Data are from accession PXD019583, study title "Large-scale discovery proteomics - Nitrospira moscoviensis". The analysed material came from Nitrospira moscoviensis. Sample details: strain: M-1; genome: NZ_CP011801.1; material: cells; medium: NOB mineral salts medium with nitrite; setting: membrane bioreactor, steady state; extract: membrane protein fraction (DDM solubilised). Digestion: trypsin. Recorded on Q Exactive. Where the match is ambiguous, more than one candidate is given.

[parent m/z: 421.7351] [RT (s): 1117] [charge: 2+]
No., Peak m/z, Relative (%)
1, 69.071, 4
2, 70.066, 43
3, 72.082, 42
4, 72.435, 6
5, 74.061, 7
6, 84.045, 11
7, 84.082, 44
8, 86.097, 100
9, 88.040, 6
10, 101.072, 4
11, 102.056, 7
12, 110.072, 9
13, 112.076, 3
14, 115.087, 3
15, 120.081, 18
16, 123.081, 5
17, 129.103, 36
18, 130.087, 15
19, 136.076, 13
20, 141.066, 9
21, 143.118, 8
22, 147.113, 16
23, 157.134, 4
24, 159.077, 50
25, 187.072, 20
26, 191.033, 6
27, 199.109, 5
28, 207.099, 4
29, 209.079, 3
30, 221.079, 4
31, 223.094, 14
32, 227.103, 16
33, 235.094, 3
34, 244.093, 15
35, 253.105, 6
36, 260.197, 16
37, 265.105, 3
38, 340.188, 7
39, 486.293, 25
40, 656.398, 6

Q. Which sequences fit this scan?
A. DAGLPELK
Est. probability: 98%

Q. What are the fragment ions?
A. 70.066 = immonium P, 84.045 = immonium E-H2O, 84.082 = immonium K-NH3, 86.097 = immonium L/I, 88.040 = a1, 102.056 = immonium E, 129.103 = y1-H2O, 130.087 = y1-NH3, 147.113 = y1, 159.077 = a2, 187.072 = b2, 199.109 = int PE-CO, 227.103 = int PE, 244.093 = b3, 260.197 = y2, 340.188 = int LPE, 486.293 = y4, 656.398 = y6

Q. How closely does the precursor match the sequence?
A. Theoretical m/z 421.7345; mass error +1.3 ppm.

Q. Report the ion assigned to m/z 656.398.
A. The identity of the m/z 656.398 peak is y6: the last 6 residues (GLPELK), charge 1+.

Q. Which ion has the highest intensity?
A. The ion immonium L/I gives the peak at m/z 86.097; it corresponds to the immonium ion of leucine or isoleucine.